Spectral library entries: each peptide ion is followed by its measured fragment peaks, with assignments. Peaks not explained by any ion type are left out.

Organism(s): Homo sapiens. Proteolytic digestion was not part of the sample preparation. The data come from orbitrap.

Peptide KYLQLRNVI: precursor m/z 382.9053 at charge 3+
mz 84.045 abund 8 [Q-NH3 immonium]
mz 84.081 abund 35 [K-NH3 immonium]
mz 86.097 abund 100 [L/I immonium]
mz 87.055 abund 2 [N immonium]
mz 101.071 abund 2 [Q immonium]
mz 101.107 abund 3 [a1]
mz 132.102 abund 25 [y1]
mz 136.076 abund 20 [Y immonium]
mz 275.137 abund 3 [b2-NH3]
mz 292.165 abund 5 [b2]
mz 387.238 abund 3 [b3-H2O]
mz 393.237 abund 4 [b6-NH3²⁺]
mz 401.750 abund 6 [b6²⁺]
mz 405.249 abund 3 [b3]
mz 501.312 abund 4 [y4]
mz 508.305 abund 5 [b8²⁺]
mz 511.336 abund 1 [int(LQLR)]
mz 512.290 abund 2 [int(QLRN)]
mz 597.365 abund 6 [y5-NH3]
mz 614.395 abund 4 [y5]
mz 888.537 abund 4 [a7]
mz 899.505 abund 19 [b7-NH3]
mz 916.537 abund 50 [b7]
mz 998.571 abund 5 [b8-NH3]
Probability correct: 0.99